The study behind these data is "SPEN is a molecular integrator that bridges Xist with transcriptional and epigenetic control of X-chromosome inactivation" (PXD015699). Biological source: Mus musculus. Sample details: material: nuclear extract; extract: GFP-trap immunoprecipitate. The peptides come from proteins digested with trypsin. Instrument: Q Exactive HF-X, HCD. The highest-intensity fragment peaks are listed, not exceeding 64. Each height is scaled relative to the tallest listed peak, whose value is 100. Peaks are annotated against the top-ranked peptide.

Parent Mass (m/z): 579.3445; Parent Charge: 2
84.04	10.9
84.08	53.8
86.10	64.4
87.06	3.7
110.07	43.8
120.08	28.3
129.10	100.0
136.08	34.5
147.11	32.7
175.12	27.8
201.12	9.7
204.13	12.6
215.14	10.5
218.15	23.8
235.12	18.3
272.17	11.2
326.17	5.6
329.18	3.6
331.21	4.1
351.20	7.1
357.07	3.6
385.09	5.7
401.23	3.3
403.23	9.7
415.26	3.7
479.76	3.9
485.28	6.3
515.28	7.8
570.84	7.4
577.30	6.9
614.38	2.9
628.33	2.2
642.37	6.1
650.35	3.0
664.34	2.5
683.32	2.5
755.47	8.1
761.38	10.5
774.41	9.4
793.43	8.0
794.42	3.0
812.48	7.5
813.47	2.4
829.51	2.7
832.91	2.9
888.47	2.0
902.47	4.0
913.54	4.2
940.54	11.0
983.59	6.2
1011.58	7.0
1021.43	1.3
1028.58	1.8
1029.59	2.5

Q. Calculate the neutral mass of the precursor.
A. 1156.674 Da, calculated as (m/z − 1.00728) × 2.

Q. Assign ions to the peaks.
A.
84.04: imm Q-NH3
84.08: imm K-NH3
86.10: imm L/I
129.10: y(1)-H2O
147.11: y(1)
201.12: y(2)-NH3
218.15: y(2)
329.18: y(3)-NH3
401.23: b(3)
403.23: y(4)
570.84: precursor-NH3++
614.38: a(5)
642.37: b(5)
755.47: b(6)
812.48: b(7)
940.54: b(8)
983.59: a(9)
1011.58: b(9)

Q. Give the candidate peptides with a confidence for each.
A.
* MLRQILGQAK (99%)